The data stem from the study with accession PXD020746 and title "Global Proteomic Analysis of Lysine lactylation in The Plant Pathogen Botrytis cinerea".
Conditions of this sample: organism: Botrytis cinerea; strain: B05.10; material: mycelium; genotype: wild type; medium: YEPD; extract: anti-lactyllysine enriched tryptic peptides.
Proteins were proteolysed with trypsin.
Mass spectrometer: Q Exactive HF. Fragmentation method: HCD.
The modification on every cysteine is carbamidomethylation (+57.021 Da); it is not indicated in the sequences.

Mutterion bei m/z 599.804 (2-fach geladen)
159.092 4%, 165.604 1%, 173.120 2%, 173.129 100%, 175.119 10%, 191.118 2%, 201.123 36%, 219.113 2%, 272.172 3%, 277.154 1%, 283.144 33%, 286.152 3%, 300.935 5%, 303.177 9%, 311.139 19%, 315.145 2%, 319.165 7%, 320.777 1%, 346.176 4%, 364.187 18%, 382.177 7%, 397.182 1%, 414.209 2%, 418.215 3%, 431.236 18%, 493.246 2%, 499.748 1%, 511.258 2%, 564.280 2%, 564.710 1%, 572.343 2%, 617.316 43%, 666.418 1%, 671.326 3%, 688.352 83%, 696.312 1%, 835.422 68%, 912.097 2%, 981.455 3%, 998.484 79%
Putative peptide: SIYFAWQQR (prob. 0.99)
PTMs: none
Formula: C57H79N15O14
Calculated monoisotopic mass: 1197.5931 Da
Observed mass: 1197.593 Da
Residues the ladder does not order: S1-I2
Matched peaks:
159.092 4% (immonium W), 165.604 1% (none), 173.120 2% (none), 173.129 100% (a2+), 175.119 10% (y1+), 191.118 2% (internal FA-CO), 201.123 36% (b2+), 219.113 2% (internal FA), 272.172 3% (none), 277.154 1% (internal IY), 283.144 33% (internal YF-CO), 286.152 3% (y2-NH3+), 300.935 5% (none), 303.177 9% (y2+), 311.139 19% (internal YF), 315.145 2% (internal WQ), 319.165 7% (none), 320.777 1% (none), 346.176 4% (b3-H2O+), 364.187 18% (b3+), 382.177 7% (internal YFA), 397.182 1% (none), 414.209 2% (y3-NH3+), 418.215 3% (y6++), 431.236 18% (y3+), 493.246 2% (b4-H2O+), 499.748 1% (y7++), 511.258 2% (b4+), 564.280 2% (b5-H2O+), 564.710 1% (none), 572.343 2% (none), 617.316 43% (y4+), 666.418 1% (none), 671.326 3% (y5-NH3+), 688.352 83% (y5+), 696.312 1% (none), 835.422 68% (y6+), 912.097 2% (none), 981.455 3% (y7-NH3+), 998.484 79% (y7+)